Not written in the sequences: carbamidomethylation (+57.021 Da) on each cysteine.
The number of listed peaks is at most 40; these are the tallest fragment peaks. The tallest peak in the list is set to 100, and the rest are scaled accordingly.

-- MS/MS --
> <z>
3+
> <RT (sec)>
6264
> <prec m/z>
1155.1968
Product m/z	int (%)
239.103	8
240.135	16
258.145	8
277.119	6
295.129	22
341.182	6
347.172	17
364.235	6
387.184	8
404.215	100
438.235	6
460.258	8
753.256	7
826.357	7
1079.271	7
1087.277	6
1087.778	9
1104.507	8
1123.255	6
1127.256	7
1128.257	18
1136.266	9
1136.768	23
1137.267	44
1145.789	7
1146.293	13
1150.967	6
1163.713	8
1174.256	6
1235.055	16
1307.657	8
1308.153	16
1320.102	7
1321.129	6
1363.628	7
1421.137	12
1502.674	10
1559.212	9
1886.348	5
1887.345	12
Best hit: AFQLYDSGIFDGSCGTQLDHGVVAVGYGTEN(deam)GK
P(correct): 45%
Observed mass: 3462.569 Da
Marked peaks:
295.13 y6-NH3²⁺
347.17 b3
240.14 SGI-H2O internal
1235.06 y24²⁺
1421.14 y28²⁺
1502.67 y29²⁺
1559.21 y30²⁺
460.26 b4
258.15 SGI internal
1320.10 y26²⁺
826.36 y8
1363.63 y27²⁺

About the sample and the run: The origin of the sample is Arabidopsis thaliana. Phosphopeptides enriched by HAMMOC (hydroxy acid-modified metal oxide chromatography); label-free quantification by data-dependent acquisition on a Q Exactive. Conditions of this sample: strain: Col-0; genotype: wild type; material: shoot; treatment: abscisic acid (ABA); dose: 50 µM; time: 90 min; extract: phosphopeptide enrichment (HAMMOC). Enzyme used for proteolysis: trypsin. Acquisition: HCD on Q Exactive.